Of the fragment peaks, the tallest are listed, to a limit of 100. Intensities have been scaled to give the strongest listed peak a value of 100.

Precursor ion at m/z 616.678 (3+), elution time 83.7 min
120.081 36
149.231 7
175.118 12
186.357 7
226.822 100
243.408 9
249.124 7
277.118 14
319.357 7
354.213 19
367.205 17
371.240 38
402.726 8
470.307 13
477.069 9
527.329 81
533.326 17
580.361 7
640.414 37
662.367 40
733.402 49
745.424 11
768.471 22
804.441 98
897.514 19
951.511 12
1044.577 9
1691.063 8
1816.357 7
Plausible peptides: {"[TMTpro]-EVEAAFEQLGVPVR": "secure"}
Modifications: a TMTpro tag on the N-terminus | Elemental formula: C77[13C]7H135N19[15N]2O25 | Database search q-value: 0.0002
Ion assignments:
y1: 175.118
y3: 371.240
y4: 470.307
y5: 527.329
y6: 640.414
y7: 768.471
y8: 897.514
y9: 1044.577
b2: 533.326
b3: 662.367
b4: 733.402
b5: 804.441
b6: 951.511
y3-NH3: 354.213
internal FE-CO: 249.124
internal FE: 277.118
imm(F): 120.081

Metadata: The enzyme used for digestion was trypsin. Spectra from Orbitrap Fusion Lumos.